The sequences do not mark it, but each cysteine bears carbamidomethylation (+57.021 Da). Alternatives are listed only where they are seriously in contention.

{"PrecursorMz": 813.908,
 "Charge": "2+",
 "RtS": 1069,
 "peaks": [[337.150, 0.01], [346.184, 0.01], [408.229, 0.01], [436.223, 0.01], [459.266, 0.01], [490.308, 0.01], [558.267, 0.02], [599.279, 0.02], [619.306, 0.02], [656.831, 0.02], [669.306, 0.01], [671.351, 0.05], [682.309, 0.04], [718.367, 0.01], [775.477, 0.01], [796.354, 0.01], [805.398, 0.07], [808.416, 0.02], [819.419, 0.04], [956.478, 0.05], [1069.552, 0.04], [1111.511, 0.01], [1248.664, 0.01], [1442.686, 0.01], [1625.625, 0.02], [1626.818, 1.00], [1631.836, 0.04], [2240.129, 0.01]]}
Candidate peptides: {"GKEGWIHTVCINGR": "strong"}
PTMs: only the fixed ones; Calculated mass: 1625.8096 Da; Cleavages seen: 8 of 13; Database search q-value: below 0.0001; Neutral mass: 1625.801 Da; Residues whose order the peaks leave open: G1-E3, G4-W5, N12-R14
Peak identities: 346.184 -> y3 +NGR; 459.266 -> y4 +I; 619.306 -> y5 +C; 718.367 -> y6 +V; 819.419 -> y7 +T; 956.478 -> y8 +H; 1069.552 -> y9 +I; 656.831 -> y11^2+ +GW; 558.267 -> b5; 671.351 -> b6 +I; 808.416 -> b7 +H; 805.398 -> p-NH3^2+; 1626.818 -> p

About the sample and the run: The material is from Homo sapiens. The peptides come from proteins digested with trypsin. Instrument | maXis.